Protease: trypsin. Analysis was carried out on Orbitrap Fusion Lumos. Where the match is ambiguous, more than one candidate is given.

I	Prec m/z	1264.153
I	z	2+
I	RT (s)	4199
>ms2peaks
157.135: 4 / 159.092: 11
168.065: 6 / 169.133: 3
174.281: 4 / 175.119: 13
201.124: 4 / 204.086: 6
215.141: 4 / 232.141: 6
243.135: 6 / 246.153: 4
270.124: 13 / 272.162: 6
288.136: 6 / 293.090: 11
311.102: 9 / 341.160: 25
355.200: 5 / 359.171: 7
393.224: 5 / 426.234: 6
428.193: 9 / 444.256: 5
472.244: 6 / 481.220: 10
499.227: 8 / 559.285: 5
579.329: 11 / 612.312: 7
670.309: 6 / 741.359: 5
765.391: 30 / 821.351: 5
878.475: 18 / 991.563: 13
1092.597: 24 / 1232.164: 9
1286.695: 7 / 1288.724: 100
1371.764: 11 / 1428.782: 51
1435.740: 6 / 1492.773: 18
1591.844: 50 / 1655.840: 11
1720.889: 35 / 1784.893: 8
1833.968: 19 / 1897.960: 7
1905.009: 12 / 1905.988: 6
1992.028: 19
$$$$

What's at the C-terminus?
Arginine [R].

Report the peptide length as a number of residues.
Its length is 23 residues.

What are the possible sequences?
* WTAISALEYGM[Oxidation]PVTLIGESVFAR (99%)

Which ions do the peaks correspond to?
imm. W	159.092
y1	175.119
internal IS	201.124
internal TL	215.141
internal LE	243.135
y2	246.153
b2-H2O	270.124
internal AIS	272.162
b2	288.136
b3-H2O	341.160
b3	359.171
y3	393.224
b5	559.285
y5	579.329
b6-H2O	612.312
y7	765.391
y8	878.475
y9	991.563
y10	1092.597
y12	1288.724
y13-CH4SO	1371.764
y14-CH4SO	1428.782
y13	1435.740
y14	1492.773
y15-CH4SO	1591.844
y15	1655.840
y16-CH4SO	1720.889
y16	1784.893
y17-CH4SO	1833.968
y17	1897.960
y18-CH4SO	1905.009
y19-CH4SO	1992.028

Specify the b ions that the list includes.
b2, b3 and b5.

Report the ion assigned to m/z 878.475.
m/z 878.475 is identified as y8, representing the last 8 residues (IGESVFAR), charge 1+.

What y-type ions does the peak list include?
y1, y2, y3, y5, y7, y8, y9, y10, y12, y13, y14, y15, y16 and y17.